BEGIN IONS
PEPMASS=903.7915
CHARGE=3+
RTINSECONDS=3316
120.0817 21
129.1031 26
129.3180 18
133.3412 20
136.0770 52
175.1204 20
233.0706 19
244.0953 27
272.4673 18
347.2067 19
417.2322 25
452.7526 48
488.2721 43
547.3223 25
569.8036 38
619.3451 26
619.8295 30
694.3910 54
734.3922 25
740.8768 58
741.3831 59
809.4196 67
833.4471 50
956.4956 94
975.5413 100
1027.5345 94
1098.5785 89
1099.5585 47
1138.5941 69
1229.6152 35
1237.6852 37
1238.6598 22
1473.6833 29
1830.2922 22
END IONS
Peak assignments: 175.1204 = y1, 347.2067 = y3, 547.3223 = y5, 694.3910 = y6, 809.4196 = y7, 956.4956 = y8, 1027.5345 = y9, 1098.5785 = y10, 1229.6152 = y11, 734.3922 = b6, 833.4471 = b7, 417.2322 = b7^2, 452.7526 = b8^2, 975.5413 = b9, 488.2721 = b9^2, 1138.5941 = b10, 569.8036 = b10^2, 1237.6852 = b11, 619.3451 = b11^2, 740.8768 = b13^2, 244.0953 = internal NE, 120.0817 = imm F, 136.0770 = imm Y, 741.3831 = b13^2 isotope
Candidate peptides:
#1 RTSFEIVAAYVNEMAAFDFSLATR, probability 0.99
Modified residues: none | Formula: C122H185N31O37S | Calculated monoisotopic mass: 2708.3268 Da | Backbone bonds with an ion: 15 of 23 | Protein match: ATP synthase gamma chain (atpG, A0A4P6HS73) | Precursor neutral mass: 2708.353 Da | Residues whose order the peaks leave open: R1-I6, N12-E13, S20-L21, A22-T23

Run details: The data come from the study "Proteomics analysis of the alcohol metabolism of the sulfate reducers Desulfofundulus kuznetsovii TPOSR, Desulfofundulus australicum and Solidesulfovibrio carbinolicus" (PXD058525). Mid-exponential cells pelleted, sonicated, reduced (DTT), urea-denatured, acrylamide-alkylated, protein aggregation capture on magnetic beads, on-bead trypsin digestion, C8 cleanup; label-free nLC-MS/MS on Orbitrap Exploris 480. Digestion: trypsin. Instrument: Orbitrap Exploris 480, HCD.